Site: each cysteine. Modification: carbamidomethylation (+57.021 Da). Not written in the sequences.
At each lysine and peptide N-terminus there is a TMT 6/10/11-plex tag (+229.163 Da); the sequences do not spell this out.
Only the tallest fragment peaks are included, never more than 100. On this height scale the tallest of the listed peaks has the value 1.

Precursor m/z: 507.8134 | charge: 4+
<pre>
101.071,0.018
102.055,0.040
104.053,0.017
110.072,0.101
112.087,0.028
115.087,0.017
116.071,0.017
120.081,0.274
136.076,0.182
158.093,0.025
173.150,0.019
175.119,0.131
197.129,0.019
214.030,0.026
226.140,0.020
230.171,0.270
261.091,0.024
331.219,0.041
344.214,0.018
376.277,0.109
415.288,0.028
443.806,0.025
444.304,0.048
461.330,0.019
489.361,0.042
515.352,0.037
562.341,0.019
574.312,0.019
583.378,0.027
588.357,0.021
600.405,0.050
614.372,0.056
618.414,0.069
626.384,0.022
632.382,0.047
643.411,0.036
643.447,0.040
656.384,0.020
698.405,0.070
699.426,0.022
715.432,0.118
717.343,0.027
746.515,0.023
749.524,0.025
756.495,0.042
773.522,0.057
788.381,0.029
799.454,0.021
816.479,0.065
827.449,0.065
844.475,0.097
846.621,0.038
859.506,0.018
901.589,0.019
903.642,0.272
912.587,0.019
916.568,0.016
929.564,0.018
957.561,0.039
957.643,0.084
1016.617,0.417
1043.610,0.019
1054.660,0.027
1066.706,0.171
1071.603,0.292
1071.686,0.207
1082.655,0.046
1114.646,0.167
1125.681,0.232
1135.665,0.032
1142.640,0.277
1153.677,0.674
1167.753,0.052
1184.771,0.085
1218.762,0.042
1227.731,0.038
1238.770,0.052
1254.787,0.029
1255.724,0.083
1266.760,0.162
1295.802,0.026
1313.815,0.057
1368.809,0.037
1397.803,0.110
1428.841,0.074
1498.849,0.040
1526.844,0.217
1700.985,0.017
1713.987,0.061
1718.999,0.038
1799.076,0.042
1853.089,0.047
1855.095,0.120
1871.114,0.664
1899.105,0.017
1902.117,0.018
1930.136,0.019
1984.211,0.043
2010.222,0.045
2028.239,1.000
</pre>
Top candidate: TLRDEINAILQKR (99%)
Modifications: only the fixed ones
Formula: C83[13C]8H160N24[15N]2O25
Calculated mass: 2027.2257 Da
Error: -0.6 ppm
Intensity explained: 43%
Cleavages seen: 11 of 12
Precursor neutral mass: 2027.224 Da
Order taken from the database: Q11-K12
Assigned peaks:
precursor 2028.239
b7 1071.603
b8 1142.640
whole tag 230.171
y7 1071.686
a8 1114.646
y1 175.119
b4 715.432
b5 844.475
y8 1184.771
y6 957.643
b9 1255.724
y10 1428.841
b4-NH3 698.405
a5 816.479
b5-NH3 827.449
y4 773.522
y9 1313.815
y8-NH3 1167.753
b3 600.405
b2 444.304
y4-NH3 756.495
b1 331.219
immonium E 102.055
b6 957.561
a9 1227.731
y2-NH3 515.352
b10 1368.809
y3-NH3 643.411
immonium R-NH3 112.087
b3-NH3 583.378
y7-NH3 1054.660
y9-H2O 1295.802
y1-NH3 158.093
y5(2+) 443.806
a7 1043.610
a6 929.564
immonium Q 101.071

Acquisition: The sample derives from Homo sapiens. Experimental condition: strain: iPSC line with NKX2-1 GFP and SFTPC tdTomato reporters; material: iPSC-derived alveolar epithelial type 2 cells; genotype: doxycycline-inducible KRAS G12D in AAVS1; extract: whole proteome; tmt mix: doxycycline vs vehicle. Digestion enzyme: trypsin. Instrument for these spectra: Q Exactive HF-X. The peak lists were processed by MaxQuant, which moves fragments of known charge to their 1+ m/z.